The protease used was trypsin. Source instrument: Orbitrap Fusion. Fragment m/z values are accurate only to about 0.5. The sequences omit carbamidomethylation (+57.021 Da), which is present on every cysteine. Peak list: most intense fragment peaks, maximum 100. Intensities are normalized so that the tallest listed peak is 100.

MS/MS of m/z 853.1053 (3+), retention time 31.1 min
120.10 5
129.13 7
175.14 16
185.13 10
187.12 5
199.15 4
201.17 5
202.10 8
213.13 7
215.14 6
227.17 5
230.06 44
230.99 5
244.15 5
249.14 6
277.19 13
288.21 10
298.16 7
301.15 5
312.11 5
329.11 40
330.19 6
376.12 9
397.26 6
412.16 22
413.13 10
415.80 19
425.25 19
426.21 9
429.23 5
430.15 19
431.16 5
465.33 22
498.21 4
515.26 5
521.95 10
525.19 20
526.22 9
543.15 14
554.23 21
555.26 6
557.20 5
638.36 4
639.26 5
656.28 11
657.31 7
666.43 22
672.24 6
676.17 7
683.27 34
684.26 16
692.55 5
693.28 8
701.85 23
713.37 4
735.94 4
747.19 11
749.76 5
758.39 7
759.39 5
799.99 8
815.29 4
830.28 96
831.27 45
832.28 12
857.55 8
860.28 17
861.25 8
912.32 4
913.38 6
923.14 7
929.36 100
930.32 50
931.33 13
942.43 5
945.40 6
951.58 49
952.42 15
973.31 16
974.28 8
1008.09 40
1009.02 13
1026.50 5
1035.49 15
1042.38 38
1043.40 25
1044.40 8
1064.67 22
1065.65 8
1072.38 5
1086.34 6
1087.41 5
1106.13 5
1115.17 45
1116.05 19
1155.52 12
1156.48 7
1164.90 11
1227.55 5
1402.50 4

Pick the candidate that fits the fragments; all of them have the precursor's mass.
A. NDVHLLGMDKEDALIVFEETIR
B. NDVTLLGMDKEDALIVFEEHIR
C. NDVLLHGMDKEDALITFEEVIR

B

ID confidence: 0.99
Fragment annotation: 120.10 -> F immonium | 175.14 -> y1 | 202.10 -> a2 | 230.06 -> b2 | 288.21 -> y2 | 301.15 -> a3 | 312.11 -> b3-NH3 | 329.11 -> b3 | 412.16 -> b4-H2O | 415.80 -> y6^2 | 425.25 -> y3 | 430.15 -> b4 | 431.16 -> b4 M+1 | 465.33 -> y7^2 | 515.26 -> a5 | 521.95 -> y8^2 | 525.19 -> b5-H2O | 543.15 -> b5 | 554.23 -> y4 | 555.26 -> y4 M+1 | 638.36 -> b6-H2O | 639.26 -> b6-NH3 | 656.28 -> b6 | 666.43 -> b12^2 | 683.27 -> y5 | 684.26 -> y5 M+1 | 701.85 -> b13^2 | 713.37 -> b7 | 735.94 -> y12^2 | 758.39 -> b14^2 | 799.99 -> y13^2 | 830.28 -> y6 | 831.27 -> y6 M+1 | 857.55 -> y14^2 | 923.14 -> y15^2 | 929.36 -> y7 | 930.32 -> y7 M+1 | 951.58 -> y16^2 | 1008.09 -> y17^2 | 1042.38 -> y8 | 1043.40 -> y8 M+1 | 1064.67 -> y18^2 | 1115.17 -> y19^2 | 1155.52 -> y9 | 1156.48 -> y9 M+1 | 1164.90 -> y20^2 | 1402.50 -> b13